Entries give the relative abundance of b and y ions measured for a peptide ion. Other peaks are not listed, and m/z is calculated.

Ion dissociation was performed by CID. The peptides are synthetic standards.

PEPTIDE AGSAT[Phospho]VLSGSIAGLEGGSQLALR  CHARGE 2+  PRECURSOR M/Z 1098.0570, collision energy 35
359.240 5 y3 / 468.149 2 b5 / 472.324 8 y4 / 550.807 2 y11^2+ / 567.217 5 b6 / 586.325 2 y12^2+ / 600.383 7 y5 / 642.867 2 y13^2+ / 680.302 4 b7 / 687.415 9 y6
744.436 19 y7 / 758.410 3 y16^2+ / 767.333 5 b8 / 801.458 73 y8 / 814.952 6 y17^2+ / 824.355 5 b9 / 864.486 3 y18^2+ / 911.387 5 b10 / 930.500 75 y9 / 954.993 4 y19^2+
990.512 3 y20^2+ / 1024.471 12 b11 / 1034.028 14 y21^2+ / 1043.584 23 y10 / 1062.538 7 y22^2+ / 1100.606 7 y11 / 1152.530 3 b13 / 1171.643 100 y12 / 1265.614 5 b14 / 1284.727 25 y13
1371.759 20 y14 / 1394.656 12 b15 / 1428.781 43 y15 / 1451.678 4 b16 / 1508.699 2 b17 / 1515.812 75 y16 / 1595.731 3 b18 / 1628.897 51 y17 / 1723.790 3 b19 / 1727.965 6 y18
1836.874 6 b20 / 1907.911 3 b21 / 1908.979 3 y19

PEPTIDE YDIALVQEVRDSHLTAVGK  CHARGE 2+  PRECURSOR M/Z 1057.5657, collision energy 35
303.203 2 y3 / 374.240 8 y4 / 392.182 2 b3 / 463.219 6 b4 / 464.248 3 y9^2+ / 475.287 17 y5 / 542.299 3 y10^2+ / 576.303 7 b5 / 588.372 16 y6 / 591.833 4 y11^2+
594.325 6 b10^2+ / 651.838 2 b11^2+ / 656.354 2 y12^2+ / 675.371 12 b6 / 695.354 2 b12^2+ / 720.384 3 y13^2+ / 725.430 12 y7 / 763.884 42 b13^2+ / 769.918 9 y14^2+ / 803.430 4 b7
812.462 32 y8 / 820.426 36 b14^2+ / 826.460 7 y15^2+ / 861.979 64 y16^2+ / 870.949 26 b15^2+ / 906.468 100 b16^2+ / 918.521 48 y17^2+ / 927.489 16 y9 / 932.472 11 b8 / 956.002 89 b17^2+
976.034 10 y18^2+ / 984.513 61 b18^2+ / 1031.541 12 b9 / 1083.591 12 y10 / 1182.659 14 y11 / 1187.642 12 b10 / 1302.669 59 b11 / 1311.702 17 y12 / 1389.701 21 b12 / 1439.760 17 y13
1526.760 21 b13 / 1538.828 12 y14 / 1639.844 30 b14 / 1651.913 3 y15 / 1722.950 10 y16 / 1740.891 11 b15 / 1811.929 4 b16

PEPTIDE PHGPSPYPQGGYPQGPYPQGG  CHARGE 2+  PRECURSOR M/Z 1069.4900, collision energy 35
358.172 18 y4 / 476.225 1 b5 / 521.235 2 y5 / 618.288 6 y6 / 675.310 22 y7 / 732.339 2 b14^2+ / 736.341 25 b7 / 760.849 1 b15^2+ / 803.368 2 y8 / 833.394 4 b8
890.908 25 b17^2+ / 900.421 93 y9 / 939.434 4 b18^2+ / 961.453 13 b9 / 1003.463 40 b19^2+ / 1018.474 7 b10 / 1020.964 2 y20^2+ / 1031.974 14 b20^2+ / 1075.496 3 b11 / 1120.506 3 y11
1177.527 7 y12 / 1238.559 100 b12 / 1305.586 2 y13 / 1335.612 5 b13 / 1402.639 32 y14 / 1463.670 37 b14 / 1520.692 13 b15 / 1617.745 1 b16 / 1662.755 4 y16 / 1780.808 45 b17
1903.861 3 y19

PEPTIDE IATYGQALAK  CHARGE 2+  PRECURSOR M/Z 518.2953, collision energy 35
185.128 34 b2 / 218.150 10 y2 / 286.176 13 b3 / 331.234 7 y3 / 402.271 5 y4 / 426.235 62 y8^2+ / 449.239 7 b4 / 461.753 6 y9^2+ / 506.261 6 b5 / 530.330 6 y5
587.351 60 y6 / 634.320 4 b6 / 705.357 3 b7 / 750.414 35 y7 / 818.441 10 b8 / 851.462 100 y8 / 889.478 7 b9 / 922.499 10 y9